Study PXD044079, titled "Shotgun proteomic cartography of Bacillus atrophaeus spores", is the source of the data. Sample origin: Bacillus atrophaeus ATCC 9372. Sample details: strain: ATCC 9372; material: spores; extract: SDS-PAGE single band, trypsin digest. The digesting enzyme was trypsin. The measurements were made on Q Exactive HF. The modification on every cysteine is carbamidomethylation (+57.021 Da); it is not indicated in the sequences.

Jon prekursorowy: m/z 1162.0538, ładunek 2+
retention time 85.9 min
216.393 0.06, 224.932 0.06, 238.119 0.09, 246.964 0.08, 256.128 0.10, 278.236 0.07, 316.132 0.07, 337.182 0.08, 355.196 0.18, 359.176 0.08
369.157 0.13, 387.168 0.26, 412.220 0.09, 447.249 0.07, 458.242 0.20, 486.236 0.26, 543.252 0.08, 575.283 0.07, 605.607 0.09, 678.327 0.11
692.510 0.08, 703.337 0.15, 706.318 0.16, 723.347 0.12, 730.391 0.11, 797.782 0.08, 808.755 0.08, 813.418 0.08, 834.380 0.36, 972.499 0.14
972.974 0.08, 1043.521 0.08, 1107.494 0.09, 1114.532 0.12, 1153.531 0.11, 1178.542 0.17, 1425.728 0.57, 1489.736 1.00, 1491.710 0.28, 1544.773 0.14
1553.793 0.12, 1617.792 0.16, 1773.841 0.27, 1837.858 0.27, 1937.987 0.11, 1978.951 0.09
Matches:
- MPSAVGYQPTLATEM(ox)GQLQER [90%]
PTMs: oxidation on M15 | Chemical formula: C98H159N27O34S2 | Precursor error: -2.3 ppm | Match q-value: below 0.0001 | Source protein: ATP synthase subunit beta (atpD, A0ABM5M1Y4) | Residues: 271-291 | Protein's organism: Bacillus atrophaeus | Order not fixed by the main ion series: M1-S3, P9-L11, T13-M15, G16-R21
Peak identities:
730.391,y6+
1107.494,y9+
1178.542,y10+
1489.736,y13+
1617.792,y14+
1837.858,y16+
316.132,b3+
387.168,b4+
486.236,b5+
543.252,b6+
706.318,b7+
834.380,b8+
813.418,y7-CH4SO+
1425.728,y13-CH4SO+
1553.793,y14-CH4SO+
369.157,b4-H2O+
359.176,a4+
458.242,a5+
678.327,a7+
1153.531,p-NH3++
238.119,int(PSA-H2O)
256.128,int(PSA)
355.196,int(PSAV)
412.220,int(PSAVG)
575.283,int(PSAVGY)